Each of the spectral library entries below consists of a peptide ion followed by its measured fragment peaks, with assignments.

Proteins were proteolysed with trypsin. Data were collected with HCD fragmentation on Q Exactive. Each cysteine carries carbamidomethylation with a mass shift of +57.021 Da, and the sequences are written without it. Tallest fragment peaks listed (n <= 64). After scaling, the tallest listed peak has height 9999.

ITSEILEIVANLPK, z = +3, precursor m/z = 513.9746
129.1030: 676 y1-H2O
142.1234: 629
143.1186: 348 VA-CO internal
147.1135: 615 y1
171.1136: 362 VA internal
185.1657: 1027 IV-CO internal
186.0883: 676 AN internal
187.1451: 1299 a2
189.0873: 434 TS internal
197.1295: 751 b2-H2O
199.1816: 378 IL-CO internal
213.1609: 734 IV internal
215.1401: 2320 b2
217.0830: 1084 SE internal
226.1561: 853 y2-H2O
227.1766: 496 IL internal
243.1350: 1640 EI internal
244.1667: 7133 y2
284.1624: 447 b3-H2O
285.1570: 1489 VAN internal
299.1725: 322 ANL internal
300.1201: 545 TSE-H2O internal
312.1572: 426 SEI-H2O internal
318.1311: 1224 TSE internal
321.2040: 1150 y6 2+
330.1674: 1628 SEI internal
356.2197: 870 EIL internal
357.2513: 1052 y3
370.2469: 700
377.7462: 389 y7 2+
395.1947: 367
398.2421: 1177 IVAN internal
403.2206: 664 a4
413.2054: 1638 b4-H2O
431.2158: 4087 b4
443.2520: 563 SEIL internal
471.2946: 1987 y4
499.2767: 431
508.2786: 771
511.3255: 385
516.3058: 1299 a5
525.3057: 385 y5-NH3
526.2893: 1638 b5-H2O
542.3325: 9486 y5
544.3006: 3242 b5
554.2839: 520
560.2575: 556
572.2957: 562
637.3205: 402
639.3749: 654 b6-H2O
641.4014: 9999 y6
655.3326: 1070
657.3852: 1293 b6
667.3699: 325
673.3434: 2016
750.4073: 515
754.4860: 4096 y7
758.4337: 402 a7
768.4184: 1133 b7-H2O
786.4276: 2221 b7
865.5185: 615 y8-H2O
883.5285: 2495 y8
899.5053: 496 b8
996.6147: 789 y9
Estimated confidence: very strong

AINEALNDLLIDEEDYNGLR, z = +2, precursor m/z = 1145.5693
157.1346: 413 a2
175.1199: 1090 y1
185.1293: 692 b2
186.5336: 330
204.0879: 389
244.0942: 1691 NE internal
297.1202: 578 NEA-H2O internal
298.1049: 359
299.1728: 1346 b3
315.1317: 2411 NEA internal
345.2263: 840 y3
369.1415: 396
383.1949: 474
386.1694: 1102
400.2224: 395 a4
411.1880: 342 b4-NH3
414.2005: 437 ALND internal
428.2168: 2600 b4
454.2348: 413
459.2690: 759 y4
482.2274: 1195 b5-NH3
499.2540: 3095 b5
595.3113: 691 b6-NH3
612.3389: 1207 b6
613.2976: 407
622.3337: 2344 y5
640.3712: 409
709.3561: 506 b7-NH3
737.3613: 1371 y6
753.3442: 331
770.3710: 471
807.3539: 580
823.4012: 419 b8-H2O
824.3857: 1233 b8-NH3
841.4100: 1670 b8
866.4047: 1540 y7
909.4688: 439
919.4531: 399
936.4861: 450 b9-H2O
937.4677: 1618 b9-NH3
954.4917: 1459 b9
977.4370: 541 y8-H2O
995.4475: 2553 y8
1050.5552: 1062 b10-NH3
1067.5759: 1256 b10
1081.4904: 889
1092.4623: 406 y9-H2O
1093.4564: 439 y9-NH3
1110.4761: 9999 y9
1110.6023: 449
1136.5697: 393 parent-H2O 2+
1163.6372: 439 b11-NH3
1181.6676: 489
1206.5402: 565 y10-NH3
1223.5613: 8285 y10
1336.6467: 6371 y11
1449.7347: 3161 y12
1564.7599: 2441 y13
1661.7673: 565 y14-NH3
1678.8018: 6044 y14
1791.8860: 3308 y15
1845.8973: 426 y16-NH3
1862.9254: 1671 y16
1991.9670: 455 y17
Estimated confidence: very strong